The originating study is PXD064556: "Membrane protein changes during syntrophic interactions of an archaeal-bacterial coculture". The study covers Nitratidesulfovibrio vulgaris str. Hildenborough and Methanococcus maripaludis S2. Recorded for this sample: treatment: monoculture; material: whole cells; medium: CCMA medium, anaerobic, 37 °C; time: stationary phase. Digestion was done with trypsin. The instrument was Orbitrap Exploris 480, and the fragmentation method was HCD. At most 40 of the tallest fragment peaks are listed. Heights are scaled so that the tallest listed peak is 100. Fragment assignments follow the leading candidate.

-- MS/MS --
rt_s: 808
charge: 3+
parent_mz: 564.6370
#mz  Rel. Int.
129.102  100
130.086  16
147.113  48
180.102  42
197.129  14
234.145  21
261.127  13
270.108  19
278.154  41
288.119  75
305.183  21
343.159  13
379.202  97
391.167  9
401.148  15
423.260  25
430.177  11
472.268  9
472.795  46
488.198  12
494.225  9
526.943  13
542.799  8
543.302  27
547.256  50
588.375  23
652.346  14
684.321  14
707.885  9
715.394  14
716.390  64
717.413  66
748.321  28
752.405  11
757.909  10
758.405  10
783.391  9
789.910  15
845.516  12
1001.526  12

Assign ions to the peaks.
  129.102 y1-H2O
  130.086 y1-NH3
  147.113 y1
  197.129 b2-CH4SO
  234.145 y2
  261.127 b2
  305.183 y3
  423.260 y8++
  472.795 y9++
  488.198 int(KEDD)
  526.943 y14+++
  543.302 parent-CH4SO+++
  588.375 y6
  652.346 y12++
  684.321 b6-CH4SO
  707.885 y13-NH3++
  716.390 y13++
  717.413 y7
  748.321 b6
  757.909 y14-CH4SO++
  758.405 y14-CH4SO++ M+1
  783.391 b7-CH4SO
  789.910 y14++
  845.516 y8

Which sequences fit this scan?
- LM(ox)KEDDVKEGLIASK (99%)